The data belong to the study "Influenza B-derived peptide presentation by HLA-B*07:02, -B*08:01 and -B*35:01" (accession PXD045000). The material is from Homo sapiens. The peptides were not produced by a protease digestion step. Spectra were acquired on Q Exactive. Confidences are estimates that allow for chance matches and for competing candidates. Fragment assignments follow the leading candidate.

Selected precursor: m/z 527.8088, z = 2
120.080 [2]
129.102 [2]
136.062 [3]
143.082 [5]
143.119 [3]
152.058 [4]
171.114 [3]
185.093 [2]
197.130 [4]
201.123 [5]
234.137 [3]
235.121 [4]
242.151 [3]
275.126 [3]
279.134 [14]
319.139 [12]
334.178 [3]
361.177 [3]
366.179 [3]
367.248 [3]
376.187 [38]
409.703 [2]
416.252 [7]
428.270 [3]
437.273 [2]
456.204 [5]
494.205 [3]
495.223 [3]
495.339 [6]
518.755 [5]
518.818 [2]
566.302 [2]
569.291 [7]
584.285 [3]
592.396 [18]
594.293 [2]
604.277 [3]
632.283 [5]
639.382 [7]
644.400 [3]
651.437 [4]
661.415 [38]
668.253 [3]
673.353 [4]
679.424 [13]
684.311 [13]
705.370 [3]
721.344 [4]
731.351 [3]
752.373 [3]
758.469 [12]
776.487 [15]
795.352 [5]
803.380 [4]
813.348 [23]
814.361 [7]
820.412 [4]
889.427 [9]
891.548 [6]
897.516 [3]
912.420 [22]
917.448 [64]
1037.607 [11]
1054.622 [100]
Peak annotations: {"279.134": "y2", "376.187": "y3", "367.248": "b3", "495.339": "b4", "592.396": "b5", "679.424": "b6", "776.487": "b7", "437.273": "b8++", "661.415": "b6-H2O", "758.469": "b7-H2O", "428.270": "b8-H2O++"}
Match: RPIKPSPPY, probability 0.99
Calculated mass: 1053.5971 Da
Mass error: +5.6 ppm
Share of listed intensity explained: 28%
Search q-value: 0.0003
Organism: Homo sapiens
Measured neutral mass: 1053.603 Da
Stretches of unproven order: R1-I3